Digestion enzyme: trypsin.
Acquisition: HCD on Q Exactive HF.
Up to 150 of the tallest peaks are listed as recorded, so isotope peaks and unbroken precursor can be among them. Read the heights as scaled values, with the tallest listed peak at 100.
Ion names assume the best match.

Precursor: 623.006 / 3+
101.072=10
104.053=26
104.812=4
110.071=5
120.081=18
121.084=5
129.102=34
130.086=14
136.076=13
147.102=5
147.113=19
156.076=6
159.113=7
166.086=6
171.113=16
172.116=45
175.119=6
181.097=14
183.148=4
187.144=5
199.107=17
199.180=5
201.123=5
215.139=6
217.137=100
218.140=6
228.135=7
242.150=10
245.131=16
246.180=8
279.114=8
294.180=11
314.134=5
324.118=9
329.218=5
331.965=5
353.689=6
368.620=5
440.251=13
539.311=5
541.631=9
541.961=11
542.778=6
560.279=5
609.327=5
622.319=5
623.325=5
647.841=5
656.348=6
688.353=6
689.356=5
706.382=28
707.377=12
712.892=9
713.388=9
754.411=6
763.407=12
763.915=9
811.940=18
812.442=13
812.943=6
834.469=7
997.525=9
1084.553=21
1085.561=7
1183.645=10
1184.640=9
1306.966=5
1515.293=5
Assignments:
- 147.113: y1
- 246.180: y2
- 609.327: y5
- 706.382: y6
- 353.689: y6^2+
- 834.469: y7
- 997.525: y8
- 1084.553: y9
- 542.778: y9^2+
- 1183.645: y10
- 656.348: y11^2+
- 712.892: y12^2+
- 763.407: y13^2+
- 811.940: y14^2+
- 541.631: y14^3+
- 245.131: b2
- 129.102: y1-H2O
- 130.086: y1-NH3
- 688.353: y6-H2O
- 647.841: y11-NH3^2+
- 754.411: y13-H2O^2+
- 217.137: a2
- 171.113: int PT-CO
- 181.097: int PT-H2O
- 187.144: int TL-CO
- 199.107: int PT
- 215.139: int TL
- 228.135: int QV
- 242.150: int LQ
- 314.134: int PTD
- 440.251: int PTLQ
- 101.072: immonium Q
- 104.053: immonium M
- 120.081: immonium F
- 136.076: immonium Y
- 121.084: immonium F 13C
- 218.140: a2 13C
- 541.961: y14^3+ 13C
- 689.356: y6-H2O 13C
- 713.388: y12^2+ 13C
- 763.915: y13^2+ 13C
- 812.442: y14^2+ 13C
- 812.943: y14^2+ 13C2
- 1085.561: y9 13C
- 1184.640: y10 13C
Best hit: MLPTLQVSYKPTDFVK
Match confidence: 99%
Molecular formula: C87H139N19O24S
Monoisotopic mass: 1865.9961 Da
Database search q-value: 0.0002
Precursor neutral mass: 1865.996 Da
Order not shown by the fragments: M1-L2, T12-F14